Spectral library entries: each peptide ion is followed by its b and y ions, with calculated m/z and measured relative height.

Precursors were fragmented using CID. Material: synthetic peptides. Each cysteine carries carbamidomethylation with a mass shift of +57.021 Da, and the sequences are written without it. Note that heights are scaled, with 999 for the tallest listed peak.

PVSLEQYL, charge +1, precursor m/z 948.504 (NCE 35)
(284.160; 20) <b3>
(295.165; 30) <y2>
(397.245; 50) <b4>
(423.224; 60) <y3>
(526.287; 320) <b5>
(552.266; 20) <y4>
(654.346; 509) <b6>
(665.350; 40) <y5>
(752.383; 70) <y6>
(817.409; 999) <b7>

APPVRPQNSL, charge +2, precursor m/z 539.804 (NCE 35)
(169.097; 110) <b2>
(219.134; 10) <y2>
(266.150; 20) <b3>
(365.218; 40) <b4>
(430.741; 40) <b8²⁺>
(455.759; 350) <y8²⁺>
(474.257; 240) <b9²⁺>
(504.285; 639) <y9²⁺>
(521.319; 200) <b5>
(558.288; 150) <y5>
(714.389; 90) <y6>
(746.431; 30) <b7>
(813.458; 40) <y7>
(860.474; 30) <b8>
(910.510; 999) <y8>

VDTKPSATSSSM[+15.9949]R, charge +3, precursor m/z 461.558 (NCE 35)
(215.103; 205) <b2>
(248.613; 51) <y4²⁺>
(292.129; 154) <y5²⁺>
(322.154; 26) <y2>
(342.653; 154) <y6²⁺>
(378.171; 51) <y7²⁺>
(400.711; 102) <b8²⁺>
(409.186; 205) <y3>
(444.245; 205) <b4>
(470.214; 51) <y9²⁺>
(487.743; 26) <b10²⁺>
(496.218; 333) <y4>
(534.261; 26) <y10²⁺>
(583.250; 333) <y5>
(584.785; 999) <y11²⁺>
(642.298; 256) <y12²⁺>
(684.298; 26) <y6>
(699.367; 128) <b7>
(800.415; 77) <b8>

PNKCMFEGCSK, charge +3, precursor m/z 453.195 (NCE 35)
(147.113; 30) <y1>
(197.591; 20) <y3²⁺>
(212.103; 70) <b2>
(226.102; 30) <y4²⁺>
(234.145; 160) <y2>
(250.618; 20) <b4²⁺>
(316.138; 40) <b5²⁺>
(340.198; 50) <b3>
(364.158; 70) <y6²⁺>
(389.672; 120) <b6²⁺>
(394.175; 40) <y3>
(429.678; 80) <y7²⁺>
(482.704; 30) <b8²⁺>
(500.229; 30) <b4>
(509.693; 30) <y8²⁺>
(562.720; 140) <b9²⁺>
(573.741; 380) <y9²⁺>
(580.240; 819) <y5>
(606.236; 60) <b10²⁺>
(631.269; 999) <b5>
(727.308; 320) <y6>
(778.337; 30) <b6>
(858.348; 40) <y7>
(907.380; 20) <b7>
(1018.379; 60) <y8>

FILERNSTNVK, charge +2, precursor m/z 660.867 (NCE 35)
(246.181; 150) <y2>
(261.160; 240) <b2>
(360.224; 100) <y3>
(374.244; 70) <b3>
(387.219; 20) <b6²⁺>
(409.728; 80) <y7²⁺>
(430.735; 10) <b7²⁺>
(461.272; 100) <y4>
(474.249; 80) <y8²⁺>
(481.259; 20) <b8²⁺>
(503.286; 80) <b4>
(530.791; 420) <y9²⁺>
(538.280; 170) <b9²⁺>
(548.304; 110) <y5>
(587.814; 380) <b10²⁺>
(773.430; 160) <b6>
(818.448; 360) <y7>
(860.462; 160) <b7>
(947.490; 220) <y8>
(961.510; 340) <b8>
(1060.575; 559) <y9>
(1075.553; 909) <b9>
(1173.659; 40) <y10>
(1174.621; 999) <b10>

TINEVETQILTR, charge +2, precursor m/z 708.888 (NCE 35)
(215.139; 40) <b2>
(276.167; 350) <y2>
(329.182; 50) <b3>
(389.251; 310) <y3>
(430.745; 20) <y7²⁺>
(458.225; 160) <b4>
(502.335; 300) <y4>
(544.801; 30) <y9²⁺>
(557.293; 230) <b5>
(601.822; 559) <y10²⁺>
(630.393; 180) <y5>
(658.364; 70) <y11²⁺>
(686.336; 190) <b6>
(731.441; 420) <y6>
(787.383; 70) <b7>
(860.484; 999) <y7>
(915.442; 140) <b8>
(959.552; 589) <y8>
(1028.526; 260) <b9>
(1088.595; 150) <y9>
(1141.610; 370) <b10>
(1202.638; 460) <y10>
(1242.658; 140) <b11>

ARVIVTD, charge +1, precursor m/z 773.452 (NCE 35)
(228.146; 80) <b2>
(235.092; 30) <y2>
(327.214; 90) <b3>
(440.298; 210) <b4>
(447.245; 20) <y4>
(539.366; 300) <b5>
(546.313; 20) <y5>
(640.414; 999) <b6>
(702.414; 20) <y6>

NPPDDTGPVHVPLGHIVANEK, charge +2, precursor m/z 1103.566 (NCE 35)
(390.198; 20) <y3>
(461.235; 50) <y4>
(539.210; 70) <b5>
(560.304; 60) <y5>
(640.257; 10) <b6>
(673.388; 40) <y6>
(697.279; 10) <b7>
(706.904; 30) <y13²⁺>
(755.430; 30) <y14²⁺>
(767.376; 10) <b15²⁺>
(783.941; 20) <y15²⁺>
(810.447; 30) <y7>
(834.465; 370) <y16²⁺>
(867.468; 70) <y8>
(873.452; 40) <b17²⁺>
(891.979; 370) <y17²⁺>
(893.400; 60) <b9>
(908.971; 60) <b18²⁺>
(949.492; 30) <y18²⁺>
(965.992; 80) <b19²⁺>
(980.552; 30) <y9>
(998.018; 999) <y19²⁺>
(1030.459; 370) <b10>
(1046.545; 749) <y20²⁺>
(1077.605; 779) <y10>
(1129.527; 380) <b11>
(1176.674; 140) <y11>
(1313.732; 110) <y12>
(1339.664; 30) <b13>
(1396.686; 20) <b14>
(1509.854; 50) <y14>
(1533.745; 40) <b15>
(1566.875; 50) <y15>
(1646.828; 60) <b16>
(1667.923; 200) <y16>
(1745.897; 60) <b17>
(1782.950; 30) <y17>
(1816.934; 20) <b18>
(1897.977; 60) <y18>
(1995.029; 40) <y19>

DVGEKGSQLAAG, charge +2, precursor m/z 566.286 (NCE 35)
(215.103; 40) <b2>
(218.114; 30) <y3>
(331.198; 60) <y4>
(401.167; 50) <b4>
(457.733; 120) <b9²⁺>
(459.256; 80) <y5>
(493.251; 999) <b10²⁺>
(528.770; 859) <b11²⁺>
(529.262; 969) <b5>
(546.288; 430) <y6>
(586.283; 20) <b6>
(603.310; 30) <y7>
(673.315; 40) <b7>
(731.405; 40) <y8>
(801.374; 90) <b8>
(914.458; 120) <b9>
(917.469; 100) <y10>
(985.495; 170) <b10>